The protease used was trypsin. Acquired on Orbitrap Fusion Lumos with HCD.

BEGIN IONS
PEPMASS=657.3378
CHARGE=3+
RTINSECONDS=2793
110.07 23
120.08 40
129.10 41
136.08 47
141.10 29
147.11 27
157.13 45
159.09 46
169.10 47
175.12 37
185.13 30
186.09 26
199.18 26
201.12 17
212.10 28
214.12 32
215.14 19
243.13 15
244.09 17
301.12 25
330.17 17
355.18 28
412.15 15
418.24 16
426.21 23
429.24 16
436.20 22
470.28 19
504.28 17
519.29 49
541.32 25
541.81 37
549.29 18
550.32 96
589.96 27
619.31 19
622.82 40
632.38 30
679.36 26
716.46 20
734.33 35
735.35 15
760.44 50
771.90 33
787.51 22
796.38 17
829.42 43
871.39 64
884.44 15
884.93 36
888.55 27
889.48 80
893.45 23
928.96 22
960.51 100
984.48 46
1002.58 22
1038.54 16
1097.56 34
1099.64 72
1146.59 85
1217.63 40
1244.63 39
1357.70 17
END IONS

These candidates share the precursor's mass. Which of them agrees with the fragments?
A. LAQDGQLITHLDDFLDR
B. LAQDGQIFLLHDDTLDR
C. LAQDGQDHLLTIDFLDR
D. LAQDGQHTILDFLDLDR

Pick B, LAQDGQIFLLHDDTLDR. Compare the matched b and y ions: 10 for A, 17 for B, 8 for C and 8 for D.

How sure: very high
Ion assignments:
175.12 y1
504.28 y4
619.31 y5
734.33 y6
871.39 y7
436.20 y7²⁺
984.48 y8
1097.56 y9
549.29 y9²⁺
1244.63 y10
622.82 y10²⁺
679.36 y11²⁺
771.90 y13²⁺
829.42 y14²⁺
893.45 y15²⁺
928.96 y16²⁺
185.13 b2
884.44 y15-H2O²⁺
884.93 y15-NH3²⁺
157.13 a2
301.12 QDG internal
330.17 DTL internal
110.07 imm(H)
120.08 imm(F)